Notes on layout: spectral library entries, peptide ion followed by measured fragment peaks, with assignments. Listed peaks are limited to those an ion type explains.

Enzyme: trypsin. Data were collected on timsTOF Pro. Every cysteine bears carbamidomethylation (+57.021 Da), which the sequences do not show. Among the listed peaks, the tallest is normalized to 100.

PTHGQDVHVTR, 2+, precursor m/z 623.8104
318.151; 7 b3-H2O
375.228; 8 y3
438.167; 10 internal-HGQD
512.292; 23 y4
515.761; 18 y9-H2O^2
521.245; 6 b5
524.774; 20 y9^2
566.288; 8 y10-H2O^2
575.288; 17 y10^2
611.360; 32 y5
614.812; 21 precursor-H2O^2
636.263; 9 b6
726.385; 13 y6
735.333; 12 b7
854.439; 33 y7
911.459; 100 y8
1048.528; 10 y9
1131.554; 9 y10-H2O
Match probability: 99%

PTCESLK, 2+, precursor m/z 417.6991
262.081; 35 internal-TC
290.078; 16 internal-CE
341.121; 22 b3-H2O
347.227; 54 y3
359.097; 44 internal-CES-H2O
359.132; 18 b3
369.171; 7 y6^2
377.108; 27 internal-CES
391.122; 30 internal-TCE
409.196; 5 precursor-NH3^2
458.256; 11 y4-H2O
476.264; 29 y4
478.155; 30 internal-TCES
488.172; 25 b4
557.203; 5 b5-H2O
575.212; 8 b5
636.294; 61 y5
719.328; 18 y6-H2O
737.342; 100 y6
Match probability: 99%

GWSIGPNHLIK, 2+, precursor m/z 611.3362
244.107; 15 b2
313.134; 16 b3-H2O
331.142; 10 b3
349.160; 14 internal-PNH
365.188; 7 internal-NHL
373.280; 8 y3
483.229; 7 b5-H2O
493.321; 8 y4-NH3
501.250; 9 b5
510.337; 11 y4
582.821; 12 y10^2
624.370; 10 y5
721.428; 32 y6
778.443; 100 y7
891.535; 29 y8
944.461; 10 b9-H2O
978.563; 51 y9
Match probability: 99%